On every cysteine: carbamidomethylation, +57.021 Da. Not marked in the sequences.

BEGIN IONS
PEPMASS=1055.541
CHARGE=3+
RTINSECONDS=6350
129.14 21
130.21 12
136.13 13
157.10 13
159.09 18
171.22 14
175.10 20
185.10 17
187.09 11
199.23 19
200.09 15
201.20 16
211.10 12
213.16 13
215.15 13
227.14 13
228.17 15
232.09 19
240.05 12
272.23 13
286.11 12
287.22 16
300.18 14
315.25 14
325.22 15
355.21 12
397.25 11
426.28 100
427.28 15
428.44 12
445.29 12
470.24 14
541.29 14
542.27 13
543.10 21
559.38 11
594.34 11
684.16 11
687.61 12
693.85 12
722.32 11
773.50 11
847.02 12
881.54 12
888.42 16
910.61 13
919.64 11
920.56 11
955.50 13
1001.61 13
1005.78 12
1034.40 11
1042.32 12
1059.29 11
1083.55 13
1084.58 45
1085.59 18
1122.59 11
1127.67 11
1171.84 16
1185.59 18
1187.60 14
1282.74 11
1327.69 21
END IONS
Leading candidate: TGQPLNALDLVEDAQTTVLTPQGDAVVADGR
Confidence: probable, 90%
PTMs: none | Share of listed intensity explained: 22% | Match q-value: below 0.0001 | Protein match: Luciferase-like monooxygenase (MSMEI_4902, I7GDC7) | Species: Mycolicibacterium smegmatis | Measured neutral mass: 3163.601 Da | Stretches of unproven order: T1-G2, P4-D9, L10-V11, E12-L19, P21-D29
Explained peaks: y1-H2O = 157.10 | b2 = 159.09 | y1 = 175.10 | y2-NH3 = 215.15 | y2 = 232.09 | b3 = 287.22 | b6-NH3 = 594.34 | b9 = 910.61 | y11 = 1084.58 | y11 13C = 1085.59 | b11 = 1122.59 | y12 = 1185.59

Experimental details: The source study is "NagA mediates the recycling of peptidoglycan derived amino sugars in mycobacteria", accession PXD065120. Sample: Mycolicibacterium smegmatis. Protease: trypsin. MS used: Orbitrap Fusion. Expect fragment mass errors of up to 0.5 m/z.